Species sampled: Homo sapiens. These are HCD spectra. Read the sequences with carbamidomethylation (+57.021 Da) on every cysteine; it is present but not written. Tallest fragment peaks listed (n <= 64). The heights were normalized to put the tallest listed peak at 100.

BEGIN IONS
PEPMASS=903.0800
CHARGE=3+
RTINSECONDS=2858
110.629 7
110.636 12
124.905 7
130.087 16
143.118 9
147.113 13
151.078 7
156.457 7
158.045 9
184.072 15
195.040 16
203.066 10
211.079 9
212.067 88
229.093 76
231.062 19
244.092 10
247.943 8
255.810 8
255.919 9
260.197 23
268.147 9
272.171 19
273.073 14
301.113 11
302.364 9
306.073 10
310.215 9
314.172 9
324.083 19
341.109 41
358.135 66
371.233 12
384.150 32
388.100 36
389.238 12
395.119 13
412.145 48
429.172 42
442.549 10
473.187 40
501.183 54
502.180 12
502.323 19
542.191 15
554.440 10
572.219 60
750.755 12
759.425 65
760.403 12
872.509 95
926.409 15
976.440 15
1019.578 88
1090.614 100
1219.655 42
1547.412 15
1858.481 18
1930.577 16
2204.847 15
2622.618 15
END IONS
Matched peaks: 130.087 y1-NH3, 147.113 y1, 260.197 y2, 358.135 internal NNE, 371.233 y3-H2O, 389.238 y3, 429.172 internal NNEA, 502.323 y4, 759.425 y6, 872.509 y7, 1019.578 y8, 1090.614 y9, 1219.655 y10
Match: TCTCHTNCPKNNEAFLQELELK (confidence 0.90)
Precursor error: -0.7 ppm | Stretches of unproven order: T1-N12, Q17-E18